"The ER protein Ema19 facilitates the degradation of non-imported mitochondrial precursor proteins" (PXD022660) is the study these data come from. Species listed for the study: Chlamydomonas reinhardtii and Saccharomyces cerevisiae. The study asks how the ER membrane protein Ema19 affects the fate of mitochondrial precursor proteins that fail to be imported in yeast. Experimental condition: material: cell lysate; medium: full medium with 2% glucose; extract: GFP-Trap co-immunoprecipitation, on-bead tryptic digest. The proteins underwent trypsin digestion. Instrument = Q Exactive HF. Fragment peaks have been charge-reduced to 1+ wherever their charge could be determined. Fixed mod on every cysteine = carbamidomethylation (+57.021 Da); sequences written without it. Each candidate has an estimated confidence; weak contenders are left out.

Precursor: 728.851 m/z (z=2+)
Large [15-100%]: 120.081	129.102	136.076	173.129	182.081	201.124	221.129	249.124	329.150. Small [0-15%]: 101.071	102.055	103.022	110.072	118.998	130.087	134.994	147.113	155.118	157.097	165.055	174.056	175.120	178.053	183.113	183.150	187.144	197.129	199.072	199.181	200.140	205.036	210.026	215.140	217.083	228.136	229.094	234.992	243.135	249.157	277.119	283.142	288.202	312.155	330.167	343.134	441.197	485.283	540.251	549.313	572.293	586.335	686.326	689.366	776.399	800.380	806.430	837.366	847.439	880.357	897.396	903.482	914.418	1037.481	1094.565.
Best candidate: LSELENNNITFY
Probability: 99%
PTMs: none | Molecular formula: C65H97N15O23 | Explained intensity: 62% | Bonds covered: 7 of 11 | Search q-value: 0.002 | Measured neutral mass: 1455.687 Da | Peptide ends: one end was not made by the enzyme
Peaks accounted for:
ion	m/z
y1	182.081
y2	329.150
b2	201.124
b3	330.167
b5	572.293
b7	800.380
b8	914.418
b2-18	183.113
b3-18	312.155
b8-17	897.396
a2	173.129
int. IT-28	187.144
int. IT-18	197.129
int. SE-18	199.072
int. NI-28	200.140
int. IT	215.140
int. SE	217.083
int. TF-28	221.129
int. NI	228.136
int. NN	229.094
int. EL	243.135
int. TF	249.124
int. NNN	343.134
imm. E	102.055
imm. F	120.081
imm. Y	136.076